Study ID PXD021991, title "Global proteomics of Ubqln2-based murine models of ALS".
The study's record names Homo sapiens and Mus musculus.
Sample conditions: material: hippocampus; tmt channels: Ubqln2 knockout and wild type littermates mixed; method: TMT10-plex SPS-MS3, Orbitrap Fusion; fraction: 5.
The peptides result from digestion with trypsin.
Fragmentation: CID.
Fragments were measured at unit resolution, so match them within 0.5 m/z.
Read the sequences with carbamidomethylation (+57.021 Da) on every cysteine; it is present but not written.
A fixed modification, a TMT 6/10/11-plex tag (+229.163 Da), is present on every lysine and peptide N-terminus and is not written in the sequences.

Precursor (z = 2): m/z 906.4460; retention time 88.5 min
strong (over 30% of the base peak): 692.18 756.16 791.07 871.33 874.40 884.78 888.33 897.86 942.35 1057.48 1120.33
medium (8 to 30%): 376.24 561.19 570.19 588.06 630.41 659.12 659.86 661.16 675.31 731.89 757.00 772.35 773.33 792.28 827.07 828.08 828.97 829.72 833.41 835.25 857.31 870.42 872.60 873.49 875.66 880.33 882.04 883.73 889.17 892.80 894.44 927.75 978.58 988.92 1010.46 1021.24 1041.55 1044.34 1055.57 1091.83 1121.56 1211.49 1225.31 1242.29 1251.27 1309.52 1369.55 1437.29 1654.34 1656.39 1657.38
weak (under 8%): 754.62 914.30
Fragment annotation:
b4	692.18
b5	791.07
y7	1120.33
y5	835.25
y6	1021.24
y4	675.31
y1	376.24
b8	1251.27
y3	561.19
Candidate peptides:
  DTMDVWCNGQK - 99%
Modifications: only the fixed ones
Elemental formula: C71[13C]8H124N18[15N]2O24S2
Intensity explained: 18%
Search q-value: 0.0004
Residues whose order the peaks leave open: D1-D4, G9-Q10